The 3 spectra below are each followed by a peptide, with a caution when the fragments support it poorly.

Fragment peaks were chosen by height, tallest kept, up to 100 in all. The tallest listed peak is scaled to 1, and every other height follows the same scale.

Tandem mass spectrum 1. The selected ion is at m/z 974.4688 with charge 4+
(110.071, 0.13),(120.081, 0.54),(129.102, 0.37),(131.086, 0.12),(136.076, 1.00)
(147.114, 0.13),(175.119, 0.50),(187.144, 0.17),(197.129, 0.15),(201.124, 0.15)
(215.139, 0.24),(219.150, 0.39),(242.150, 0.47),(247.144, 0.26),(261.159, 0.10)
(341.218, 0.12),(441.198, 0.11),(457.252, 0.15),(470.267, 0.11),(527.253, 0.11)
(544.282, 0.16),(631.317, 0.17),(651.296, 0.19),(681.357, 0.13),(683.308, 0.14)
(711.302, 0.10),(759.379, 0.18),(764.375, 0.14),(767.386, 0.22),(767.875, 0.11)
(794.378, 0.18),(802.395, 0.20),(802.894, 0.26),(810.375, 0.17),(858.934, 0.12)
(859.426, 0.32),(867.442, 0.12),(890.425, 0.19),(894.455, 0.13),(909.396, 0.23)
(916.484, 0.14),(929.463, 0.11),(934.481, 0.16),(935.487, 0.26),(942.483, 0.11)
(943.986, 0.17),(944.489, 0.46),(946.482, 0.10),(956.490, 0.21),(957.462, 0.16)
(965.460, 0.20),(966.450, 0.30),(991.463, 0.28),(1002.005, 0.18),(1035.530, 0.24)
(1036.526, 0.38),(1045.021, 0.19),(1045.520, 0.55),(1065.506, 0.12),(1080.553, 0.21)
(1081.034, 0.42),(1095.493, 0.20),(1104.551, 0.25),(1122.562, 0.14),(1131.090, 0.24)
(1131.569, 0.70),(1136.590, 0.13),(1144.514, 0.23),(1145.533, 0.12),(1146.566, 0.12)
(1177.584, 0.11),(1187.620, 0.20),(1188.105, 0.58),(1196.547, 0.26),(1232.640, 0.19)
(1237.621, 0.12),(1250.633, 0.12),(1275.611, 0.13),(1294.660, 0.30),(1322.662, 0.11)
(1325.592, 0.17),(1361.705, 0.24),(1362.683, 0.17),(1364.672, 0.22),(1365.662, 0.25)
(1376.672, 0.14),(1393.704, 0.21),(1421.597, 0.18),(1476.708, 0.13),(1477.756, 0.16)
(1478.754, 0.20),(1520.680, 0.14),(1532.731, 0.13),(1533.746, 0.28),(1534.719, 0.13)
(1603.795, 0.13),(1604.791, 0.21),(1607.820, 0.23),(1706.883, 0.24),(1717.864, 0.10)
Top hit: FVSSSSSGAYGGGYGGVLTASDGLLAGN(deam)EKLTMQNLNDR
Confidence: 0.98
Runners-up: none
Monoisotopic mass: 3893.8378 Da
Species: Homo sapiens
Ions assigned:
imm(F): 120.081
imm(Y): 136.076
y1: 175.119
internal LT-CO: 187.144
internal LT-H2O: 197.129
internal LT: 215.139
a2: 219.150
internal LAG: 242.150
b2: 247.144
y5: 631.317
y11^2: 681.357
y6: 759.379
y13^2: 767.386
y14-NH3^2: 794.378
y14^2: 802.894
b9: 810.375
y15^2: 859.426
y7: 890.425
y17-H2O^2: 935.487
y17^2: 944.489
y8: 991.463
y18^2: 1002.005
y19-H2O^2: 1036.526
y19^2: 1045.520
y20^2: 1081.034
y9: 1104.551
y21-H2O^2: 1122.562
y21^2: 1131.569
b13: 1144.514
y22^2: 1188.105
y10: 1232.640
y23^2: 1237.621
y25^2: 1294.660
y11: 1361.705
b16: 1421.597
y12: 1476.708
b17: 1520.680
y13: 1533.746
y30-NH3^2: 1534.719
y14: 1604.791
y15: 1717.864

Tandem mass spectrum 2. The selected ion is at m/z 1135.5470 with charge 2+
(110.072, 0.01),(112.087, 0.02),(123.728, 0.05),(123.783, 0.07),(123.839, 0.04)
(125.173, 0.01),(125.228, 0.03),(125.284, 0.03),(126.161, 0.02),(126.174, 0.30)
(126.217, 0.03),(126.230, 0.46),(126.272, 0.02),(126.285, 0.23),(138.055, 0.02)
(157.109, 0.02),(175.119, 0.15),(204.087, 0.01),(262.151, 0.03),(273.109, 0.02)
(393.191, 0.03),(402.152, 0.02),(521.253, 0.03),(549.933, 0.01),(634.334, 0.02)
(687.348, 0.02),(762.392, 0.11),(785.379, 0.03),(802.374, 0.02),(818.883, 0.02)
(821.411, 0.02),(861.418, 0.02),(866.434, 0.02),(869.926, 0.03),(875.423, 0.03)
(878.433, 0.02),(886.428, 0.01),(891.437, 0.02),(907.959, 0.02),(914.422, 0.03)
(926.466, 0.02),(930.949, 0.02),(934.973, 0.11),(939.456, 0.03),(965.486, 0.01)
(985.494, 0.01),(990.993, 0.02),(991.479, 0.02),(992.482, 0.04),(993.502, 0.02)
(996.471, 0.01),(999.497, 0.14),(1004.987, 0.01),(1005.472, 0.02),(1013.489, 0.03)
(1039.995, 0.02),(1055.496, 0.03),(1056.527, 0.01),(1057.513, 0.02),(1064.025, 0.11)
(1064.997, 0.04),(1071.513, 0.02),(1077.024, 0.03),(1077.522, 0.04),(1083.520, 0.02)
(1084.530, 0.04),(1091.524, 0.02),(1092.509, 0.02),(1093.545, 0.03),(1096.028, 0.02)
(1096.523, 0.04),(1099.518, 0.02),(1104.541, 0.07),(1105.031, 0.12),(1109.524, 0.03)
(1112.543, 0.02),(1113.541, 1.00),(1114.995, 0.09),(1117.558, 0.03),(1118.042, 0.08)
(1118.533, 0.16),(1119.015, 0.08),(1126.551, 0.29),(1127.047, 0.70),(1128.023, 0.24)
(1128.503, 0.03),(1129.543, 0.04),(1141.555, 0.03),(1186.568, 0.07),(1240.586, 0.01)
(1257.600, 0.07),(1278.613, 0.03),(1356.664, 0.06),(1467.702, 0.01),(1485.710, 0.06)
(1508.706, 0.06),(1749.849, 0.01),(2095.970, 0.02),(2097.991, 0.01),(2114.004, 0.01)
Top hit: (ac)-TEELNREVAGHTEQLQMSR
Confidence: 0.80
Runners-up: something else, probability 0.20
Ions assigned:
imm(H): 110.072
imm(R-NH3): 112.087
y1-H2O: 157.109
y1: 175.119
y2: 262.151
b2: 273.109
y3: 393.191
b3: 402.152
y4: 521.253
y5: 634.334
y6: 762.392
b6: 785.379
b14^2: 818.883
y14^2: 821.411
y15-NH3^2: 869.926
b15^2: 875.423
y15^2: 878.433
a7: 886.428
y7: 891.437
b7: 914.422
y16-NH3^2: 926.466
b16-NH3^2: 930.949
y16^2: 934.973
b16^2: 939.456
a8: 985.494
y17-NH3^2: 990.993
y8: 992.482
b8-NH3: 996.471
y17^2: 999.497
b17^2: 1004.987
b8: 1013.489
y18-NH3^2: 1055.496
a9: 1056.527
y18^2: 1064.025
b9: 1084.530
prec-H2O^2: 1126.551
prec-NH3^2: 1127.047
y9: 1129.543
b10: 1141.555
y10: 1186.568
y11-NH3: 1240.586
y11: 1257.600
b11: 1278.613
y12: 1356.664
y13-H2O: 1467.702
y13: 1485.710
b13: 1508.706
b15: 1749.849
b18: 2095.970

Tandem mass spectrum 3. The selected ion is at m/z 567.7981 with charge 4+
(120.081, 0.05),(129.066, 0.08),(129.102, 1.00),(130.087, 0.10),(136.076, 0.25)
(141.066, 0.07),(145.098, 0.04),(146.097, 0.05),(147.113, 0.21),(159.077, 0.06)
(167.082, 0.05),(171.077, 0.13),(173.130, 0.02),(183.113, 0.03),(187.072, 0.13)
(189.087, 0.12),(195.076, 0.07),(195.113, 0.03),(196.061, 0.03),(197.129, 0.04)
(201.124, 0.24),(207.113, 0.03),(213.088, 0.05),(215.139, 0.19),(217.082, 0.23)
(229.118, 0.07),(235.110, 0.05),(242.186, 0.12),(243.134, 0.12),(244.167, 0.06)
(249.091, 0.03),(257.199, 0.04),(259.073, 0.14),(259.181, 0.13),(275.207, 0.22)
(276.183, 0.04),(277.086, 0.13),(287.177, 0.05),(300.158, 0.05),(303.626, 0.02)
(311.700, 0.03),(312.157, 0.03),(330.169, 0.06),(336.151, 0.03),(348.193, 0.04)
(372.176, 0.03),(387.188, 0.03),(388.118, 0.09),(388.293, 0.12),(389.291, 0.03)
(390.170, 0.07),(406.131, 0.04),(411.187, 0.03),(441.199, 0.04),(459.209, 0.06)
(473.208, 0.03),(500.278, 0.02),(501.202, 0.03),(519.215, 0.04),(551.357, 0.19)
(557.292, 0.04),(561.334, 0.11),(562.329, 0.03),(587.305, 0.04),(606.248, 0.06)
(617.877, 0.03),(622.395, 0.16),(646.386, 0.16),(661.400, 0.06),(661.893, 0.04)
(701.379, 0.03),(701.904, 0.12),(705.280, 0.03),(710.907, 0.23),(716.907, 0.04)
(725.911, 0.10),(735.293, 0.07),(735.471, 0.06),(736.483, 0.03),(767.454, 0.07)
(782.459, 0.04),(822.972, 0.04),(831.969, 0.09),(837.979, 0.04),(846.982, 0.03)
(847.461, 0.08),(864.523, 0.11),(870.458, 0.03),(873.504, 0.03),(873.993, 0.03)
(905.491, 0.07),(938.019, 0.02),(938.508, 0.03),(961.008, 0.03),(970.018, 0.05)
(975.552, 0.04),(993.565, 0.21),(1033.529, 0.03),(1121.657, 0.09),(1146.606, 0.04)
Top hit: TDLEM(ox)Q(deam)IEGLKEELAYLKK
Confidence: 0.99
Runners-up: none
Monoisotopic mass: 2267.1607 Da
Species: Homo sapiens
Ions assigned:
y1-H2O: 129.102
y1-NH3: 130.087
imm(Y): 136.076
y1: 147.113
internal EG-CO: 159.077
internal EG: 187.072
a2: 189.087
internal DL-CO: 201.124
internal AY-CO: 207.113
internal LE-CO: 215.139
b2: 217.082
internal DL: 229.118
internal AY: 235.110
internal LK: 242.186
internal LE: 243.134
internal EM(ox)-CO: 249.091
y2-H2O: 257.199
internal EM(ox)-H2O: 259.073
y2: 275.207
y4^2: 276.183
internal EM(ox): 277.086
internal IEG: 300.158
y5^2: 311.700
b3-H2O: 312.157
b3: 330.169
internal LAY: 348.193
internal Q(deam)IE: 372.176
internal KEE: 387.188
internal EM(ox)Q(deam)-H2O: 388.118
y3: 388.293
internal LEM(ox): 390.170
internal EM(ox)Q(deam): 406.131
b4-H2O: 441.199
b4: 459.209
internal LEM(ox)Q(deam): 519.215
y4: 551.357
y9^2: 561.334
b5: 606.248
y10^2: 617.877
y5: 622.395
y11^2: 646.386
y12-H2O^2: 701.904
y12^2: 710.907
b6: 735.293
y6: 735.471
y13^2: 767.454
y14-H2O^2: 822.972
y14^2: 831.969
y7: 864.523
y15^2: 905.491
y16-CH4SO^2: 938.019
y16-H2O^2: 961.008
y16^2: 970.018
y8-H2O: 975.552
y8: 993.565
y9: 1121.657

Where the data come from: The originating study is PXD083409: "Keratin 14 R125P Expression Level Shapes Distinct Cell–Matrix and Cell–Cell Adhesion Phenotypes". The sample material stems from Homo sapiens. The study asks how the expression level of the dominant keratin 14 R125P mutation, which causes epidermolysis bullosa simplex, reshapes the adhesome and matrisome. Integrin adhesion complexes were isolated from isogenic human keratinocyte lines expressing defined ratios of wild-type and mutant K14 and quantified by label-free spectral-count proteomics. Sample conditions: material: integrin adhesion complexes from keratinocytes; time: 72 h culture; extract: DTBP-crosslinked integrin adhesion complex isolation, in-gel trypsin digestion. Proteolysis: trypsin. Spectrometer: Q Exactive HF.